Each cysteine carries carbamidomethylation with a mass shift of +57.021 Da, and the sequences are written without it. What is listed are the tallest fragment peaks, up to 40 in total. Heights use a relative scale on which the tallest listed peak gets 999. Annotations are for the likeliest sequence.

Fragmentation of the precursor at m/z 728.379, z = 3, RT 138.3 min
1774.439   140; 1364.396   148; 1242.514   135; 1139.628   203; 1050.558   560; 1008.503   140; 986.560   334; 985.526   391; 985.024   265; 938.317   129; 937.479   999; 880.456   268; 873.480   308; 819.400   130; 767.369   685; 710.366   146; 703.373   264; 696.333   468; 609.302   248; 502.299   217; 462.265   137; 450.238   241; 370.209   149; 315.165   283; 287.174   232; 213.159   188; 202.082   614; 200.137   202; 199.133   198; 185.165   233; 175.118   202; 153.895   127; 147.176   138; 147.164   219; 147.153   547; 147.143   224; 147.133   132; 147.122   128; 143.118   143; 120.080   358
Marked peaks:
mz,ion
120.080,Imm-F
175.118,y(1)
185.165,int(VL-CO)
202.082,b(2)
213.159,int(VL)
315.165,b(3)
462.265,y(4)
609.302,y(5)
696.333,y(6)
703.373,y(7)-CH4SO
710.366,b(7)-NH3
767.369,y(7)
873.480,y(9)-CH4SO
880.456,y(8)
937.479,y(9)
986.560,y(10)-CH4SO
1050.558,y(10)
Sequence: SNILDAICFVLGIASM[Oxidation]STVR
Confidence: 0.99
Modified residues: oxidation on M16
Elemental formula: C94H159N25O30S2
Cleavages seen: 10 of 19
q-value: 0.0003
Protein match: Structural maintenance of chromosomes protein 2 (SMC2, P38989)
Location: 39-58
Protein's organism: Saccharomyces cerevisiae
Neutral mass: 2182.115 Da

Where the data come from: The biological material was derived from Saccharomyces cerevisiae. The sample: material: recombinant full-length Sgo1 with condensin holo-complex; treatment: BS3 crosslinking; extract: gel band, GluC then trypsin digest. Enzymatic digestion was performed using trypsin. MS used: Orbitrap Fusion Lumos.